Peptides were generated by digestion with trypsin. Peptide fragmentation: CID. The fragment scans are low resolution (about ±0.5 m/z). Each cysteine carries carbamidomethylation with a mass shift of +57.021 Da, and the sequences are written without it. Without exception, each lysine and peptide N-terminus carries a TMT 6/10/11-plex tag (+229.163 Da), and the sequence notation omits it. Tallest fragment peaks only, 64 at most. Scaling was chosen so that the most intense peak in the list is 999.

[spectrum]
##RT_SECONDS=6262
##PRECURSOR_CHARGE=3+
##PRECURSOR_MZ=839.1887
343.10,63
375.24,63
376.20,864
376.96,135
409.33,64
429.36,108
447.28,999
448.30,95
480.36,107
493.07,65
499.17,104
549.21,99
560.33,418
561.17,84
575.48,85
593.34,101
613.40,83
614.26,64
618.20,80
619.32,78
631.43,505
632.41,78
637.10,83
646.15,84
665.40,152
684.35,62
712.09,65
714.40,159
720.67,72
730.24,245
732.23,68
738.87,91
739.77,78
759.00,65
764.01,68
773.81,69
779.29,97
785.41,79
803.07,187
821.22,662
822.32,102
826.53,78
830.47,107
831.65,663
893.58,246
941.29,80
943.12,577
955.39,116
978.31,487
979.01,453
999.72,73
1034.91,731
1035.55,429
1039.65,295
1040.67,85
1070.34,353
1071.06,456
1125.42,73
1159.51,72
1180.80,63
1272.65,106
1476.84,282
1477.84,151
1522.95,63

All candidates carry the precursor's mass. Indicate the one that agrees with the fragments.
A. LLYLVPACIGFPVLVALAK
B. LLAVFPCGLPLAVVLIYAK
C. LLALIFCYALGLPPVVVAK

The answer is LLYLVPACIGFPVLVALAK, option A. Tally of matched b and y ions: 16 for A, 5 for B and 3 for C.

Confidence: 99%
Fragment matches:
m/z 343.10: b(1)
m/z 376.20: y(1)
m/z 429.36: y(2)-H2O
m/z 447.28: y(2)
m/z 448.30: y(2) iso1
m/z 560.33: y(3)
m/z 561.17: y(3) iso1
m/z 613.40: y(4)-H2O
m/z 631.43: y(4)
m/z 632.41: y(4) iso1
m/z 637.10: b(9)++
m/z 665.40: b(10)++
m/z 714.40: b(4)-H2O
m/z 738.87: b(11)++
m/z 759.00: y(12)++
m/z 785.41: y(13)-H2O++
m/z 826.53: y(6)-NH3
m/z 831.65: b(5)
m/z 893.58: b(14)++
m/z 943.12: b(15)++
m/z 978.31: b(16)++
m/z 999.72: b(7)
m/z 1034.91: b(17)++
m/z 1039.65: y(8)
m/z 1040.67: y(8) iso1
m/z 1071.06: b(18)++
m/z 1159.51: b(8)
m/z 1272.65: b(9)
m/z 1476.84: b(11)
m/z 1477.84: b(11) iso1